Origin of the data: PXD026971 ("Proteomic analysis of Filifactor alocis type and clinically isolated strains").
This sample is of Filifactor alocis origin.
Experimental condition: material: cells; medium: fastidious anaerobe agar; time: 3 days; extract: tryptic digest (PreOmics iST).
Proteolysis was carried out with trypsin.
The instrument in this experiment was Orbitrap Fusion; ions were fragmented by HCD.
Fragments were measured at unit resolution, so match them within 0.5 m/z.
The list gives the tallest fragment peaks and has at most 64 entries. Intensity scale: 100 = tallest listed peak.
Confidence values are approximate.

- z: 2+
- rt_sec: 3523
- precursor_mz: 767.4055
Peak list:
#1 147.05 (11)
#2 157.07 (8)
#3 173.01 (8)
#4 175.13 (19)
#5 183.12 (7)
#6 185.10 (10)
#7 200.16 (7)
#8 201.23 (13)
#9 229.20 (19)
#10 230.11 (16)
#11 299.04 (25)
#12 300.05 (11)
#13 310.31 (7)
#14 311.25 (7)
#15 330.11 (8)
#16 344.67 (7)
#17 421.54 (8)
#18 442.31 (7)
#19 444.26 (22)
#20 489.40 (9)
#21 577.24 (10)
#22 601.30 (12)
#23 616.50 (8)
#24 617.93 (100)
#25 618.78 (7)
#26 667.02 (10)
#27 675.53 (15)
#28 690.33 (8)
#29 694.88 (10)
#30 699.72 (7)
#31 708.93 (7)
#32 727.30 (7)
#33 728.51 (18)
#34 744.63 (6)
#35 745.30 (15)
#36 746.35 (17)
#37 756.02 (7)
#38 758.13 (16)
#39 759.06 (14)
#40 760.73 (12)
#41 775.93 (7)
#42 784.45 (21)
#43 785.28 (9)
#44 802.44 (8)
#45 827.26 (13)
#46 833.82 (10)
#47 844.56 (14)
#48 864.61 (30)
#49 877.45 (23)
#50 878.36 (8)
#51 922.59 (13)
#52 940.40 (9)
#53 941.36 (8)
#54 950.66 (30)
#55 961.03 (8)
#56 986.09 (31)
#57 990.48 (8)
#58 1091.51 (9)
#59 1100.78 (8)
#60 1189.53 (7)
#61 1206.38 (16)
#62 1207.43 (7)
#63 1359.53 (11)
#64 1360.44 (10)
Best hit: AIDNYLVEGDLRR 99%
Calculated mass: 1532.7947 Da; Share of listed intensity explained: 31%; Cleavages seen: 8 of 12; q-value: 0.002; Protein's organism: Filifactor alocis; Measured neutral mass: 1532.796 Da; Residues the ladder does not order: A1-I2, N4-Y5, G9-D10, L11-R12
Peaks accounted for: 157.07 is a2 or y1-H2O, 175.13 is y1, 185.10 is b2, 444.26 is y3, 577.24 is b5, 616.50 is y5, 617.93 is y10++, 675.53 is y11++, 690.33 is b6, 727.30 is y6-H2O, 745.30 is y6, 844.56 is y7, 940.40 is y8-NH3, 1359.53 is b12, 1360.44 is b12 M+1